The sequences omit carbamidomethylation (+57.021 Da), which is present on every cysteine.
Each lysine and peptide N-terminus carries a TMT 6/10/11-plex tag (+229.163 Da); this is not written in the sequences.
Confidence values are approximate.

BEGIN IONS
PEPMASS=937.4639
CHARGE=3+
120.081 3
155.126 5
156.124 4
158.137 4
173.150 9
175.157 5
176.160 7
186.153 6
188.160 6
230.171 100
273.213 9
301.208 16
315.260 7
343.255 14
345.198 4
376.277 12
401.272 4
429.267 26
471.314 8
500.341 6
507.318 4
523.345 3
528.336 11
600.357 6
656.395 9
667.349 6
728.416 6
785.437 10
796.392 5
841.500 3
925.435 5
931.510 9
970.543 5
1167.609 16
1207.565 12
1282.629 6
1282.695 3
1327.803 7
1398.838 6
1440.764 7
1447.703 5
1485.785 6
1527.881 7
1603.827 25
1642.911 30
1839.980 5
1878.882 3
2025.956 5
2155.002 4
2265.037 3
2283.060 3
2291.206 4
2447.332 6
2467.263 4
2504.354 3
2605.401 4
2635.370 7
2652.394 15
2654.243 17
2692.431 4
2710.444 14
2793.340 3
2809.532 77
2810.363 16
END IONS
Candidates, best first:
  AQVQEFCDYGTKEECMK | 0.99
Modified residues: only the fixed ones | Formula: C112[13C]12H195N26[15N]3O38S3 | Calculated mass: 2809.3694 Da | Precursor mass error: +0.2 ppm | Explained intensity: 44% | Protein's organism: Homo sapiens | Measured neutral mass: 2809.370 Da
Peak assignments:
mz,ion
376.277,y1
507.318,y2
667.349,y3
796.392,y4
925.435,y5
1282.695,y6
1440.764,y8
1603.827,y9
1878.882,y11
2025.956,y12
2155.002,y13
2283.060,y14
301.208,b1
429.267,b2
528.336,b3
656.395,b4
785.437,b5
1207.565,b8
2265.037,y14-H2O
273.213,a1
401.272,a2
500.341,a3
120.081,imm F
230.171,cleaved tag

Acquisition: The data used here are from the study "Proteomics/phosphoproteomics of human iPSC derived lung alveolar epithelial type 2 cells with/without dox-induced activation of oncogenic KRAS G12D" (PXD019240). The sample comes from Homo sapiens. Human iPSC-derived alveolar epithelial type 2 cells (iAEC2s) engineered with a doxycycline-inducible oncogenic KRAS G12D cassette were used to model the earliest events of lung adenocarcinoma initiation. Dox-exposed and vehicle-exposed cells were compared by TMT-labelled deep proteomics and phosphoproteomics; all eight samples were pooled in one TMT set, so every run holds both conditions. Experimental condition: strain: iPSC line with NKX2-1 GFP and SFTPC tdTomato reporters; material: iPSC-derived alveolar epithelial type 2 cells; genotype: doxycycline-inducible KRAS G12D in AAVS1; extract: whole proteome; tmt mix: doxycycline vs vehicle. Proteins were digested with trypsin. Spectrometer: Q Exactive HF-X. These are deconvoluted peaks, so an ion of higher charge, the precursor included, can appear at its 1+ m/z.